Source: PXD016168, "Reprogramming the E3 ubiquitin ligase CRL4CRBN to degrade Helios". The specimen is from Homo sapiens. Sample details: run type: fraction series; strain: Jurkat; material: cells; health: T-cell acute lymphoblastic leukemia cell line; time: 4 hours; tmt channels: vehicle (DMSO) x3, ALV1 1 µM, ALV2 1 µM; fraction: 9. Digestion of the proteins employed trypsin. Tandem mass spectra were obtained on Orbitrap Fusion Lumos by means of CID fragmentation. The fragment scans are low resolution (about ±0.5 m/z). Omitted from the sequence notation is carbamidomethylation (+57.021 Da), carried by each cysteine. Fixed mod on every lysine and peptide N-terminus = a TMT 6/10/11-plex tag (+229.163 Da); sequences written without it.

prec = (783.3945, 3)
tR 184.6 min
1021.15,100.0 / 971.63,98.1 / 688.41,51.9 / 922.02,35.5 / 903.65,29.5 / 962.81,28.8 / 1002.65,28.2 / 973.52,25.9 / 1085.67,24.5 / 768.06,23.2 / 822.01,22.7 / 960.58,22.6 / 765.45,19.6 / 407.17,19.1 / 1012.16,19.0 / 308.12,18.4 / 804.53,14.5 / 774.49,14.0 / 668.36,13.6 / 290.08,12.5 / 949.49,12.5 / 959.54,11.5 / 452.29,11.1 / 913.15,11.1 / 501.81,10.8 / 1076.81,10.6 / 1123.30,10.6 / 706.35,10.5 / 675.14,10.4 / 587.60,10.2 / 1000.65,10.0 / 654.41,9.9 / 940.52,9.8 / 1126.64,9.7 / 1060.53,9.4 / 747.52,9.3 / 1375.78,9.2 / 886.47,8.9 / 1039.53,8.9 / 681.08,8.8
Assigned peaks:
| m/z | ion |
|---|---|
| 308.12 | y2 |
| 407.17 | y3 |
| 452.29 | b6^2 |
| 501.81 | b7^2 |
| 688.41 | b11^2 |
| 706.35 | y6 |
| 804.53 | b5 |
| 822.01 | b14^2 |
| 886.47 | b15^2 |
| 903.65 | b6 |
| 913.15 | b16-H2O^2 |
| 922.02 | b16^2 |
| 971.63 | b17^2 |
| 973.52 | y9 |
| 1002.65 | b7 |
| 1012.16 | b18-H2O^2 |
| 1021.15 | b18^2 |
| 1060.53 | y10 |
| 1076.81 | b19-H2O^2 |
| 1085.67 | b19^2 |
| 1375.78 | b11 |
Proposed peptide: CSTLLVVGDNSPAVEAVVEC
Certainty: probable, 90%
Could also be: nothing close
PTMs: only the fixed ones; Theoretical neutral mass: 2347.1602 Da; Bond coverage: 11 of 19; From protein: Protein NDRG3 (NDRG3, Q9UGV2); Protein positions: 254-273; Protein's organism: Homo sapiens; Specificity: one end was not made by the enzyme; Stretches of unproven order: C1-L5, G8-N10, P12-V14